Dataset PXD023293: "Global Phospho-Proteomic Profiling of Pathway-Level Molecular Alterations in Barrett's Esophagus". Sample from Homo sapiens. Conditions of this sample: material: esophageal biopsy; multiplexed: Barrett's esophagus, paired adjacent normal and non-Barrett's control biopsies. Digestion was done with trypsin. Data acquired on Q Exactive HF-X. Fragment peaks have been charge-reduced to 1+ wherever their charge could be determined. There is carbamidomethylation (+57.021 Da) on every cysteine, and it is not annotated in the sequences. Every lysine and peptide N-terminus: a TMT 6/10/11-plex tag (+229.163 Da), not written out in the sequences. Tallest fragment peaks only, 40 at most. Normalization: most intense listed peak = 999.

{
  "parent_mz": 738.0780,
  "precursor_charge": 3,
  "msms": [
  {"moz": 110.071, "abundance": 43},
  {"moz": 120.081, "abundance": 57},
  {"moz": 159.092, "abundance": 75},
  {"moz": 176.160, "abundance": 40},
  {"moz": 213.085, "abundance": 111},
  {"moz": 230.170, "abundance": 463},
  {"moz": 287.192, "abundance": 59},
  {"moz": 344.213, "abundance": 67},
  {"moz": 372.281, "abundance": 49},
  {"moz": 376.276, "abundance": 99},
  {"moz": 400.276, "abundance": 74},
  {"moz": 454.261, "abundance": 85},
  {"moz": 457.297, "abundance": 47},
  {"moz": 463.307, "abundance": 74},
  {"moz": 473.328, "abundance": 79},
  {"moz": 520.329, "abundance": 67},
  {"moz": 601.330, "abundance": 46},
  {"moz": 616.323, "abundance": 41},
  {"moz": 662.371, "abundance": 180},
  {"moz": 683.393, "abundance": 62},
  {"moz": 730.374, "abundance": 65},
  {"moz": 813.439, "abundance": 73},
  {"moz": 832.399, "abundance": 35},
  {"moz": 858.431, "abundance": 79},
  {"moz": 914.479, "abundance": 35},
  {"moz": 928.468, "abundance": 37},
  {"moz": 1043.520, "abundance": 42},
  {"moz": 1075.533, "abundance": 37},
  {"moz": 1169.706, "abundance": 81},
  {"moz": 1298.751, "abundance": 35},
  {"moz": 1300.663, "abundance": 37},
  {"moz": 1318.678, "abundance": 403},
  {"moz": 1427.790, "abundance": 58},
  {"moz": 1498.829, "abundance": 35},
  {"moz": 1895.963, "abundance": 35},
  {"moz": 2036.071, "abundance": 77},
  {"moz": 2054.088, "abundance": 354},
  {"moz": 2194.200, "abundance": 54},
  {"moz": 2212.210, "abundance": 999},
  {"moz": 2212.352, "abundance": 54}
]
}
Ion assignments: 376.28 is y(1)+ +K; 463.31 is y(2)+ +S; 1169.71 is y(5)+ +WYK; 1298.75 is y(6)+ +E; 1427.79 is y(7)+ +E; 1498.83 is y(8)+ +A; 344.21 is b(1)+ +N; 457.30 is b(2)+ +L; 914.48 is b(6)+; 1043.52 is b(7)+ +E; 2212.21 is parent+; 159.09 is immonium W; 230.17 is whole tag
Call: NLQEAEEWYKSK - 90%
Mods: only the fixed ones
Share of listed intensity explained: 48%